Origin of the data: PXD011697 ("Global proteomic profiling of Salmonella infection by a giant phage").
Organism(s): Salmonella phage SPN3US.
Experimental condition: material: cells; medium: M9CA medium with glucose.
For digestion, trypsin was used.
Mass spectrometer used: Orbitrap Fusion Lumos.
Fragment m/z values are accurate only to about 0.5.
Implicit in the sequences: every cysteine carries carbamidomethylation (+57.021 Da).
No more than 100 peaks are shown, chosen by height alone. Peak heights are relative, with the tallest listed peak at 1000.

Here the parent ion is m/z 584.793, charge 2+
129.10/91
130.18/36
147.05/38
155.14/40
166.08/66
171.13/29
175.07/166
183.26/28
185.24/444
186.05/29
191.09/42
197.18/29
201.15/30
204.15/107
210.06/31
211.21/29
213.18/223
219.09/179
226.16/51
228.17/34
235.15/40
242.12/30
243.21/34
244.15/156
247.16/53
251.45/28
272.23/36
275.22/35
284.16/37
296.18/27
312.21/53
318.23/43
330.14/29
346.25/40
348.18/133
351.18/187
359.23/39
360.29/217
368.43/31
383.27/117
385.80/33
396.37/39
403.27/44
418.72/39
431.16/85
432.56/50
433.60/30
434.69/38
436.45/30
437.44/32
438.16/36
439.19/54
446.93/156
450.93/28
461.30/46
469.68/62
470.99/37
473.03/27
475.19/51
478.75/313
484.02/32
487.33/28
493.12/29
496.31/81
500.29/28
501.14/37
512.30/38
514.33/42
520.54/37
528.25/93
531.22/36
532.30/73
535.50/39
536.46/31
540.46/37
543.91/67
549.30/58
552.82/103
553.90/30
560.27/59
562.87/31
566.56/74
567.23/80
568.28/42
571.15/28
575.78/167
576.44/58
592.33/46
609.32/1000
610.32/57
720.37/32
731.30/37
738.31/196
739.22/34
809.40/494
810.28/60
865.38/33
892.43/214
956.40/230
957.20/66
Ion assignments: 175.07 y1 +R | 312.21 y2 +H | 383.27 y3 +A | 512.30 y4 +E | 609.32 y5 +P | 738.31 y6 +E | 809.40 y7 +A | 956.40 y8 +M(+15.99) | 478.75 y8(2+) | 528.25 y9(2+) +V | 213.18 b2 +LV | 360.29 b3 +M(+15.99) | 431.16 b4 +A | 560.27 b5 +E | 592.33 y5-NH3 | 720.37 y6-H2O | 185.24 a2 | 403.27 a4 | 575.78 parent-H2O(2+) | 610.32 y5 M+1 | 739.22 y6 M+1 | 810.28 y7 M+1 | 957.20 y8 M+1
Match: LVM(+15.99)AEPEAHR (99%)
Elemental formula: C49H81N15O16S | Calculated mass: 1167.5706 Da | Bonds covered: 9 of 9 | Measured neutral mass: 1167.571 Da